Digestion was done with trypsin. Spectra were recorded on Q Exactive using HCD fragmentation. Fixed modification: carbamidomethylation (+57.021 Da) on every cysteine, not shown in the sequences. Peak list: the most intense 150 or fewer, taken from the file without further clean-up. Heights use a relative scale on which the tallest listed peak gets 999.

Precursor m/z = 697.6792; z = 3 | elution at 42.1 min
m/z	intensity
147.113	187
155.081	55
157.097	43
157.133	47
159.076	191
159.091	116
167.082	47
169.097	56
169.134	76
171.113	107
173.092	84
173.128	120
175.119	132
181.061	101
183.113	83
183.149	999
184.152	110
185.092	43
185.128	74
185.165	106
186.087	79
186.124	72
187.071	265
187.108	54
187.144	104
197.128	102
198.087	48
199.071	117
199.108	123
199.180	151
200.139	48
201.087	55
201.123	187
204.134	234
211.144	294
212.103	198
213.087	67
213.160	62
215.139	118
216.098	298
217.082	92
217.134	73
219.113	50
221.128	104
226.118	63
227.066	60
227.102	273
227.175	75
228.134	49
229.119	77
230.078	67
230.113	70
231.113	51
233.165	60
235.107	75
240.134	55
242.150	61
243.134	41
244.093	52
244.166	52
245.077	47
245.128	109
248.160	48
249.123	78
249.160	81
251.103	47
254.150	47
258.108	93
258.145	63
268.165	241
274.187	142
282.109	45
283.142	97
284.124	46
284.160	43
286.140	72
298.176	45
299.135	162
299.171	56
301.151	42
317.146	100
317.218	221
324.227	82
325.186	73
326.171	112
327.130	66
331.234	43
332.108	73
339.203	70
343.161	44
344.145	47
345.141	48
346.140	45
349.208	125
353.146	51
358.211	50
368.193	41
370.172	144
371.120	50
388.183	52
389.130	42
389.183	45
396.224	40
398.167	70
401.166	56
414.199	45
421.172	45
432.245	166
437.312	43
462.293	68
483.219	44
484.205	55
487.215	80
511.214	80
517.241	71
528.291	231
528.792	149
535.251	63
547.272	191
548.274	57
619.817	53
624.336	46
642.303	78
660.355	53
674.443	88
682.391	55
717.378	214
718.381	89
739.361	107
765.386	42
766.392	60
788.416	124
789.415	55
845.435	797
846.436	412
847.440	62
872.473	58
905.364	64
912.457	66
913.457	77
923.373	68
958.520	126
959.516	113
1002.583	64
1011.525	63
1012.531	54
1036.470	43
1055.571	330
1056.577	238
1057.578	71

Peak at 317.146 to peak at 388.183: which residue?
It works out to 71.037, which fits alanine (A) (residue mass 71.037).

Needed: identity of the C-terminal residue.
Lysine, symbol K.

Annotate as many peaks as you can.
y1 at 147.113, y2 at 204.134, y3 at 317.218, y4 at 432.245, y5 at 547.272, y6 at 660.355, y7 at 717.378, y8 at 788.416, y9 at 845.435, y10 at 958.520, y11 at 1055.571, y11^2 at 528.291, b2 at 216.098, b3 at 317.146, b4 at 388.183, b5 at 535.251, b9 at 923.373, y2-H2O at 186.124, y2-NH3 at 187.108, b2-H2O at 198.087, b2-NH3 at 199.071, b3-H2O at 299.135, b4-H2O at 370.172, b5-H2O at 517.241, b9-H2O at 905.364, int GAG at 186.087, int IGA at 242.150, int GLP at 268.165, int QTA-H2O at 283.142, int DGL at 286.140, int IGAG at 299.171, int QTA at 301.151, int LPI at 324.227, int SED at 332.108, int PIGA at 339.203, int LDD at 344.145, int SEDG at 389.130, int PIGAG at 396.224, int GLDD at 401.166, y11^2 iso1 at 528.792, y5 iso1 at 548.274, y7 iso1 at 718.381, y8 iso1 at 789.415, y9 iso1 at 846.436, y9 iso2 at 847.440, y10 iso1 at 959.516, y11 iso1 at 1056.577, y11 iso2 at 1057.578

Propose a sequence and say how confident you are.
SQTAFSEDGLPIGAGLDDLGK
Match probability: 99%